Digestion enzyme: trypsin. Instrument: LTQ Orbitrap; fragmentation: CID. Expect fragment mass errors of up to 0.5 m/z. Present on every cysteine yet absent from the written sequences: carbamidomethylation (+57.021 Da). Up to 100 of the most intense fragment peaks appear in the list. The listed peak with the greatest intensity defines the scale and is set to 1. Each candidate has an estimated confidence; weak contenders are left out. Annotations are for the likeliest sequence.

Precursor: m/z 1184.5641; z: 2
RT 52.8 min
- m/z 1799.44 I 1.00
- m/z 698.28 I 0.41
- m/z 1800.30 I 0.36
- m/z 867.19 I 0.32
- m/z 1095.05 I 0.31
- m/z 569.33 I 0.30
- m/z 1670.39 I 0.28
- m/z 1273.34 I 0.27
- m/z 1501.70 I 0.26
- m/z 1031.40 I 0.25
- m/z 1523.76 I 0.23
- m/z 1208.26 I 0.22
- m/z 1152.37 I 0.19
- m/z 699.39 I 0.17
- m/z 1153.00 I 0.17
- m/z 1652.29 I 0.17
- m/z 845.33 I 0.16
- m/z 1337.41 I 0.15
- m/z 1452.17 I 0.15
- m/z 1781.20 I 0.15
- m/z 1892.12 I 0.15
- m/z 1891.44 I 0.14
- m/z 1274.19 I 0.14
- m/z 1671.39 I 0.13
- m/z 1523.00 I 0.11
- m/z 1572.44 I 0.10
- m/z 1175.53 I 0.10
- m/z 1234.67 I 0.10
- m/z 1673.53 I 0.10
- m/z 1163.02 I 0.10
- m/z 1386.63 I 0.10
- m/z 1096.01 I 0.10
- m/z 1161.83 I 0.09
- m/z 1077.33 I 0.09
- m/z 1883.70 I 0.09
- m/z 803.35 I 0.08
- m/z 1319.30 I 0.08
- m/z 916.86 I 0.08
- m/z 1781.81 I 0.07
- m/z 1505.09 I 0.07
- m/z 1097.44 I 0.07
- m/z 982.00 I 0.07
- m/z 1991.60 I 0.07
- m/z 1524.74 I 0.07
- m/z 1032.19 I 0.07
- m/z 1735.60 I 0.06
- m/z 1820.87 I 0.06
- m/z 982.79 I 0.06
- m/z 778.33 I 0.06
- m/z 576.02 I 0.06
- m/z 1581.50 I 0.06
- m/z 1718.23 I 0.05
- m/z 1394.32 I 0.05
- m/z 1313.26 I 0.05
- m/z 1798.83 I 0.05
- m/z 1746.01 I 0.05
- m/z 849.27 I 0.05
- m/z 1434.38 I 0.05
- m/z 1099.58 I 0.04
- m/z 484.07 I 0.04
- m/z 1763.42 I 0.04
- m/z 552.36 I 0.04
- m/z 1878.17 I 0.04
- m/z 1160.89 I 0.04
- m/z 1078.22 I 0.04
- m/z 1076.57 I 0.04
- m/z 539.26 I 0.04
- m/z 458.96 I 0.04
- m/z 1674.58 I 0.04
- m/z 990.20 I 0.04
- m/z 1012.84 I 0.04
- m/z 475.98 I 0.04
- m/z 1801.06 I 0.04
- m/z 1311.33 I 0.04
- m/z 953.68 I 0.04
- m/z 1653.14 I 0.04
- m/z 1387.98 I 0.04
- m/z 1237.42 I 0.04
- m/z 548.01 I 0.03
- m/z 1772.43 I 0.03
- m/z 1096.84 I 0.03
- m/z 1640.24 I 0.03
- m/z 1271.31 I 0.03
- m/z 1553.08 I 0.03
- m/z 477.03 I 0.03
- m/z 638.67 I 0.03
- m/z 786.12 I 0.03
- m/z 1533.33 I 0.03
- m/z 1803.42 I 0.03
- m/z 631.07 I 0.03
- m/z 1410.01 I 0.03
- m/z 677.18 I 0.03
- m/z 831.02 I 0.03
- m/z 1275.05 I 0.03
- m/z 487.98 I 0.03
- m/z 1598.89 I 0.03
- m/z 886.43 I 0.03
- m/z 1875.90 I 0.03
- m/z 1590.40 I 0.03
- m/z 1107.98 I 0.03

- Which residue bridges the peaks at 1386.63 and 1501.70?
  The separation is 115.07, consistent with aspartate (D) at residue mass 115.03.

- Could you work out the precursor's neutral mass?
  2367.114 Da, obtained as 2 × (m/z − 1.00728).

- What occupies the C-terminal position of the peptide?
  That is arginine (R).

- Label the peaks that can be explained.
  {"y5+": 569.33, "y6+ +E": 698.28, "y7+ +F": 845.33, "y9+ +DA": 1031.40, "y11+ +LE": 1273.34, "y12+ +I": 1386.63, "y13+ +D": 1501.70, "y14+ +A": 1572.44, "y15+ +T": 1673.53, "y16+ +M(ox)": 1820.87, "b5+": 548.01, "b8+ +M(ox)TA": 867.19, "b10+ +DI": 1095.05, "b11+ +L": 1208.26, "b12+ +E": 1337.41, "b15+ +DAF": 1670.39, "b16+ +E": 1799.44, "y5-NH3+": 552.36, "b4-H2O+": 458.96, "b6-H2O+": 677.18, "b8-H2O+": 849.27, "b10-H2O+": 1077.33, "b12-H2O+": 1319.30, "b13-H2O+": 1434.38, "b18-H2O+": 1991.60, "p-H2O++": 1175.53, "y6+ isotope": 699.39, "b10-H2O+ isotope": 1078.22, "b10+ isotope": 1096.01, "y11+ isotope": 1274.19, "b15+ isotope": 1671.39, "y15+ isotope": 1674.58, "b16+ isotope": 1800.30}

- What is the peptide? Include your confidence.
  AM(ox)EEAM(ox)TADILEDAFEPIIAR
Confidence: 0.99
Not ruled out: none found

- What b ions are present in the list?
  b5, b8, b10, b11, b12, b15 and b16.

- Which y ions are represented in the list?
  y5, y6, y7, y9, y11, y12, y13, y14, y15 and y16.

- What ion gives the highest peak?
  Peak at m/z 1799.44, assigned b16+: the first 16 residues (AMEEAMTADILEDAFE), charge 1+.

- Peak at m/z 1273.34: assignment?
  m/z: 1273.34 | Ion: y11+ | Description: the last 11 residues (LEDAFEPIIAR), charge 1+